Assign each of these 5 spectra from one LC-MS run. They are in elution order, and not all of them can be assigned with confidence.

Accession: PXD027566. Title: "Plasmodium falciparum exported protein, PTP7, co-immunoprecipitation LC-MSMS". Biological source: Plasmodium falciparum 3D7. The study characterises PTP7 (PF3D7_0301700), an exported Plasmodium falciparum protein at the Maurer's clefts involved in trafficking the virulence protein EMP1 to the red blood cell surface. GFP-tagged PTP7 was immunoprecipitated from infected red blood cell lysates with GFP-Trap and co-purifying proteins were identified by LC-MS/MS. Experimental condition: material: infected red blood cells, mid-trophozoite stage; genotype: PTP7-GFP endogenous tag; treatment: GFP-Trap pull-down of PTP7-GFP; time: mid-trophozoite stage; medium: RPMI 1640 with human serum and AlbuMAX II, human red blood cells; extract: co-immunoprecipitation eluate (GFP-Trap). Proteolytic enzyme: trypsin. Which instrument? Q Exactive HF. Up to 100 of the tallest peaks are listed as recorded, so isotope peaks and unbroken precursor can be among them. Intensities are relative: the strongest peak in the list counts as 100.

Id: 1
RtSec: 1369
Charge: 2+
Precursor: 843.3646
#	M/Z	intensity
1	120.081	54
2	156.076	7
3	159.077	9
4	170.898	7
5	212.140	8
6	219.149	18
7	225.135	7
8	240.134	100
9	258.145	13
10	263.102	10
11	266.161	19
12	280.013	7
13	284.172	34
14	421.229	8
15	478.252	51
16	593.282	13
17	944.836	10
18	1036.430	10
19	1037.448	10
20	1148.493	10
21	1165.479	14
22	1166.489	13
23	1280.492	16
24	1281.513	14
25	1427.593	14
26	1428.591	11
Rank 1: GTVFDEDDNVDGHHK with an M+1 precursor (99%)
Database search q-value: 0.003; Measured neutral mass: 1684.715 Da (M+1 peak)
Peak annotations: [(120.081, "immonium F"), (159.077, "b2+"), (240.134, "b3-H2O+"), (258.145, "b3+"), (263.102, "internal FD"), (266.161, "y2-H2O+"), (284.172, "y2+"), (421.229, "y3+"), (478.252, "y4+"), (593.282, "y5+"), (1036.430, "y9+"), (1165.479, "y10+"), (1166.489, "y10+ isotope"), (1280.492, "y11+"), (1427.593, "y12+"), (1428.591, "y12+ isotope")]

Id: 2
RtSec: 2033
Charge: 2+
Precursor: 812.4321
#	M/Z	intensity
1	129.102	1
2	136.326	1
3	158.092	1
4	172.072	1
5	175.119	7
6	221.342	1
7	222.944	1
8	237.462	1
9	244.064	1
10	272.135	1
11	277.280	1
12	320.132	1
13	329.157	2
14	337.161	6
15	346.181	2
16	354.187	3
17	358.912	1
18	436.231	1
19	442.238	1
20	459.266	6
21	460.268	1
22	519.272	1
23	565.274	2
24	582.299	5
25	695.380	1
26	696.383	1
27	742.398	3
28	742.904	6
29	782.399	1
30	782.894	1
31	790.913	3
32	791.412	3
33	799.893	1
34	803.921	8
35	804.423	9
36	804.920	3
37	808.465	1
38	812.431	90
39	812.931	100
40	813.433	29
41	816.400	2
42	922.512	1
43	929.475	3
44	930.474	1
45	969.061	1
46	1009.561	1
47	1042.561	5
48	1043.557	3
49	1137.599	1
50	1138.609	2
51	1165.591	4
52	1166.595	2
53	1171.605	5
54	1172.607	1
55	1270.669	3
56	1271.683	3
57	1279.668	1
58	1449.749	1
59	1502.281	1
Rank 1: (+26)-NGRVEILNNELGNR (90%)
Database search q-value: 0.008; Measured neutral mass: 1622.850 Da
Peak annotations: [(158.092, "y1-NH3+"), (172.072, "internal GN"), (175.119, "y1+"), (272.135, "y2-NH3+"), (329.157, "y3-NH3+"), (337.161, "b3-NH3+"), (346.181, "y3+"), (354.187, "b3+"), (436.231, "b4-NH3+"), (442.238, "y4-NH3+"), (459.266, "y4+"), (460.268, "y4+ isotope"), (565.274, "b5-NH3+"), (582.299, "b5+"), (695.380, "b6+"), (696.383, "b6+ isotope"), (742.398, "y13++"), (742.904, "y13++ isotope"), (803.921, "precursor-NH3++"), (804.423, "precursor-NH3++ isotope"), (804.920, "precursor-NH3++ 2nd isotope"), (808.465, "b7+"), (812.431, "precursor++"), (812.931, "precursor++ isotope"), (813.433, "precursor++ 2nd isotope"), (816.400, "y7+"), (922.512, "b8+"), (929.475, "y8+"), (930.474, "y8+ isotope"), (1042.561, "y9+"), (1043.557, "y9+ isotope"), (1137.599, "a10+"), (1138.609, "a10+ isotope"), (1165.591, "b10+"), (1166.595, "b10+ isotope"), (1171.605, "y10+"), (1172.607, "y10+ isotope"), (1270.669, "y11+"), (1271.683, "y11+ isotope"), (1449.749, "b13+")]

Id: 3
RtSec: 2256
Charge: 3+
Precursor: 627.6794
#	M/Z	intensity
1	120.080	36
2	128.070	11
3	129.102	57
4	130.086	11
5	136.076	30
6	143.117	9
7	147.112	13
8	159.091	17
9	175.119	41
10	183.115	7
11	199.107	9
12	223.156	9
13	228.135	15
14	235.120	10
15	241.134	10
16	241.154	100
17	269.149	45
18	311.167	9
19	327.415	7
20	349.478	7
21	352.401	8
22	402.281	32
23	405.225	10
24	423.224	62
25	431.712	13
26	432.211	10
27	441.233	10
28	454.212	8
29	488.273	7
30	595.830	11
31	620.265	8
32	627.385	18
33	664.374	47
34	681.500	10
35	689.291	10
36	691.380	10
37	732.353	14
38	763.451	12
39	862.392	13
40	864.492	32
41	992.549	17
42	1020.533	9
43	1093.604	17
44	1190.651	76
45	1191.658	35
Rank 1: (+26)-LEATLHPTQTVFDVKR (90%)
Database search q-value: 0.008; Measured neutral mass: 1880.016 Da
Peak annotations: [(120.080, "immonium F"), (175.119, "y1+"), (199.107, "internal PT"), (235.120, "internal HP"), (241.154, "a2+"), (269.149, "b2+"), (402.281, "y3+"), (423.224, "b4-H2O+"), (441.233, "b4+"), (595.830, "y10++"), (664.374, "y5+"), (691.380, "b6+"), (763.451, "y6+"), (864.492, "y7+"), (992.549, "y8+"), (1093.604, "y9+"), (1190.651, "y10+"), (1191.658, "y10+ isotope")]

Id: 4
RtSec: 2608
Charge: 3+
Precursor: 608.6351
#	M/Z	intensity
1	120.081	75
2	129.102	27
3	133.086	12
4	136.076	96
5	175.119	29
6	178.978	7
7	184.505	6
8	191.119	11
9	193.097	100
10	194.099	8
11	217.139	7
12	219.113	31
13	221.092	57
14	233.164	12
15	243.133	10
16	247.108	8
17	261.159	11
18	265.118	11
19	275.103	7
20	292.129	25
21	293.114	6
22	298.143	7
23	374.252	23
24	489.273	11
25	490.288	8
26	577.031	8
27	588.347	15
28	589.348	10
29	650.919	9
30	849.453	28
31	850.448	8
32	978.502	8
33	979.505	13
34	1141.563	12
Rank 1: GYAFLEYENFVDAKR with an M+2 precursor (99%)
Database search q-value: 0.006; Measured neutral mass: 1822.883 Da (M+2 peak)
Peak annotations: [(120.081, "immonium F"), (136.076, "immonium Y"), (175.119, "y1+"), (191.119, "internal AF-CO"), (193.097, "a2+"), (194.099, "a2+ isotope"), (219.113, "internal AF"), (221.092, "b2+"), (233.164, "internal FL-CO"), (243.133, "internal LE"), (261.159, "internal FL"), (265.118, "internal EY-CO"), (275.103, "internal EY-H2O"), (292.129, "b3+"), (293.114, "internal EY"), (374.252, "y3+"), (489.273, "y4+"), (588.347, "y5+"), (589.348, "y5+ isotope"), (849.453, "y7+"), (978.502, "y8+"), (979.505, "y8+ isotope"), (1141.563, "y9+")]

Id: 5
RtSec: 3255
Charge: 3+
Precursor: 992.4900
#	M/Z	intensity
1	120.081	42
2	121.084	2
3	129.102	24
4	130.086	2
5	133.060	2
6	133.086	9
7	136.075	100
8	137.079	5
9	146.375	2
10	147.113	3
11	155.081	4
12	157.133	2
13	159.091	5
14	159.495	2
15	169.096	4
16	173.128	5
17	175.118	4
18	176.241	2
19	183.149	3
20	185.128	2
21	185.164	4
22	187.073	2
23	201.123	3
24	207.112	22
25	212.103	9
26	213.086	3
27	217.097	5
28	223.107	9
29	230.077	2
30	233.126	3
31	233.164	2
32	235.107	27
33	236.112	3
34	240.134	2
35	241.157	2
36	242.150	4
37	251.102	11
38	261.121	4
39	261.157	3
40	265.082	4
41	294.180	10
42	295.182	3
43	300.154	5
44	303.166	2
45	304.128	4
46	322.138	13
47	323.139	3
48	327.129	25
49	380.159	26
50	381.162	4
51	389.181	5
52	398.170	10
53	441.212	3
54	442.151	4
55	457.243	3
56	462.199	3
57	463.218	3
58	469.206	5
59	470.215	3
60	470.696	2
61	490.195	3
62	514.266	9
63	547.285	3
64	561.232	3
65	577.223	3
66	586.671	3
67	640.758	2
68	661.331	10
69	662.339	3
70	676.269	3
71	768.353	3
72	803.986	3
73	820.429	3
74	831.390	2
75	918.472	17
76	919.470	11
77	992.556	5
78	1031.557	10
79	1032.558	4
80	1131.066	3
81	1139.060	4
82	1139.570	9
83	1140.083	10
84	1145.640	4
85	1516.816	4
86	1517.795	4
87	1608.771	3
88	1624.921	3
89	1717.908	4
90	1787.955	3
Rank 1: FSYALDPNDYASIEDKLLGSIFGYFK with an M+2 precursor (80%) / FSYALDPN(deam)DYASIEDKLLGSIFGYFK with an M+1 precursor (20%)
Measured neutral mass: 2974.448 Da (M+2 peak)
Peak annotations for the leading candidate: [(120.081, "immonium F"), (121.084, "immonium F isotope"), (129.102, "y1-H2O+"), (130.086, "y1-NH3+"), (136.075, "immonium Y"), (137.079, "immonium Y isotope"), (147.113, "y1+"), (157.133, "internal AL-CO"), (173.128, "internal SI-CO"), (185.128, "internal AL"), (201.123, "internal SI"), (207.112, "a2+"), (212.103, "internal PN"), (213.086, "internal DP"), (217.097, "b2-H2O+"), (223.107, "internal SY-CO"), (230.077, "internal ND"), (233.164, "internal IF-CO"), (235.107, "b2+"), (236.112, "b2+ isotope"), (251.102, "internal SY"), (261.157, "internal IF"), (294.180, "y2+"), (295.182, "y2+ isotope"), (300.154, "internal ALD"), (304.128, "internal SYA-H2O"), (322.138, "internal SYA"), (323.139, "internal SYA isotope"), (327.129, "internal DPN"), (380.159, "b3-H2O+"), (381.162, "b3-H2O+ isotope"), (398.170, "b3+"), (441.212, "a4+"), (457.243, "y3+"), (463.218, "internal YALD"), (469.206, "b4+"), (490.195, "internal PNDY"), (514.266, "y4+"), (561.232, "internal PNDYA"), (661.331, "y5+"), (662.339, "y5+ isotope"), (918.472, "y8+"), (919.470, "y8+ isotope"), (1031.557, "y9+"), (1032.558, "y9+ isotope"), (1139.060, "y20++"), (1139.570, "y20++ isotope"), (1516.816, "y13+"), (1787.955, "y16+")]